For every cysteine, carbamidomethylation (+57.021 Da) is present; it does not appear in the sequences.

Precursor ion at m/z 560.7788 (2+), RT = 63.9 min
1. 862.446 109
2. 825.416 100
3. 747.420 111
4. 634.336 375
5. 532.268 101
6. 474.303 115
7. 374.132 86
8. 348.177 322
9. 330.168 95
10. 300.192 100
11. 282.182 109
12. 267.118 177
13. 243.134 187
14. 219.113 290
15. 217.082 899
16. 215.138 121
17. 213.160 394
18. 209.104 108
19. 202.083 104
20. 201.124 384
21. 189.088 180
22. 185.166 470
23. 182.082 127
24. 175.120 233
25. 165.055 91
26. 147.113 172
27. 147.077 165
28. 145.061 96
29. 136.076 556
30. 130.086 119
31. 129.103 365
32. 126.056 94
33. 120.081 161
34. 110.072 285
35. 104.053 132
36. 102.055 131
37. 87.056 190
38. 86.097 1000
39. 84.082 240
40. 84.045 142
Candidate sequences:
1. SGNDLCSVIR | 0.99
Formula: C44H77N15O17S
Calculated monoisotopic mass: 1119.5343 Da
Precursor error: +7.8 ppm
Protein match: Serine/threonine kinase-like domain-containing protein STKLD1 (NEMVEDRAFT_v1g204287, A7RZ36)
Position in protein: 212-221
Neutral mass: 1119.543 Da
What each peak is: 86.097 immonium L/I | 87.056 immonium N | 145.061 b2 | 175.120 y1 | 282.182 internal-SVI-H2O | 300.192 internal-SVI | 374.132 b4 | 474.303 y4 | 634.336 y5 | 747.420 y6 | 862.446 y7

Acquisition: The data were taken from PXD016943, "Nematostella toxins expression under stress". Biological source: Nematostella vectensis. Sample details: material: whole polyps (3 females pooled); strain: North Carolina population; treatment: control (20 °C, normal conditions). Proteins were digested with trypsin. MS instrument: Q Exactive | fragmentation: HCD.